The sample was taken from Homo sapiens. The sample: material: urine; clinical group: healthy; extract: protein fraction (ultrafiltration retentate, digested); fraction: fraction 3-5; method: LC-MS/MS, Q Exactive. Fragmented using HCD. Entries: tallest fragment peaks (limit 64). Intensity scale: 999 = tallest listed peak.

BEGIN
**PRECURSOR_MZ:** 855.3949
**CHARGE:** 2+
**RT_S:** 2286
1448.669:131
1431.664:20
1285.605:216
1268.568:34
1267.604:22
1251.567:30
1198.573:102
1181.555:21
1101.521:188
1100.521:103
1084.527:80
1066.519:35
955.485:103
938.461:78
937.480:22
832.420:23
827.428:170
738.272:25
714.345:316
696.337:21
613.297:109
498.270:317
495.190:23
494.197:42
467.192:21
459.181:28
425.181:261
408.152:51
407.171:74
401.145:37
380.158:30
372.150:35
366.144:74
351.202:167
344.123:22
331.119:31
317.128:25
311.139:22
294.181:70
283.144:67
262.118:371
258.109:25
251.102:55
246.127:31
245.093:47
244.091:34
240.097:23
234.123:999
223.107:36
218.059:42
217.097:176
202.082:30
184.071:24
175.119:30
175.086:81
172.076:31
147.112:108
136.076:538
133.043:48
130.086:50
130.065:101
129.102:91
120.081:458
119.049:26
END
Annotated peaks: 147.112 (y1 +K) | 294.181 (y2 +F) | 351.202 (y3 +G) | 498.270 (y4 +F) | 613.297 (y5 +D) | 714.345 (y6 +T) | 827.428 (y7 +I) | 955.485 (y8 +Q) | 1084.527 (y9 +E) | 1198.573 (y10 +N) | 1285.605 (y11 +S) | 1448.669 (y12 +Y) | 262.118 (b2 +NF) | 425.181 (b3 +Y) | 129.102 (y1-H2O) | 130.086 (y1-NH3) | 696.337 (y6-H2O) | 937.480 (y8-H2O) | 938.461 (y8-NH3) | 1066.519 (y9-H2O) | 1181.555 (y10-NH3) | 1267.604 (y11-H2O) | 1268.568 (y11-NH3) | 245.093 (b2-NH3) | 407.171 (b3-H2O) | 408.152 (b3-NH3) | 495.190 (b4-NH3) | 738.272 (b6-NH3) | 234.123 (a2) | 184.071 (internal SN-H2O) | 202.082 (internal SN) | 223.107 (internal YS-CO) | 240.097 (internal EQ-H2O) | 244.091 (internal NE) | 251.102 (internal YS) | 258.109 (internal EQ) | 283.144 (internal FY-CO) | 311.139 (internal FY) | 372.150 (internal NEQ) | 459.181 (internal SNEQ) | 467.192 (internal DFGF) | 120.081 (imm F) | 136.076 (imm Y)
Top candidate: NFYSNEQITDFGFK (99%)
Chemical formula: C79H108N18O25
Share of listed intensity explained: 82%
Backbone bonds with an ion: 12 of 13
Organism: Homo sapiens
Precursor neutral mass: 1708.775 Da
Order not fixed by the main ion series: N1-F2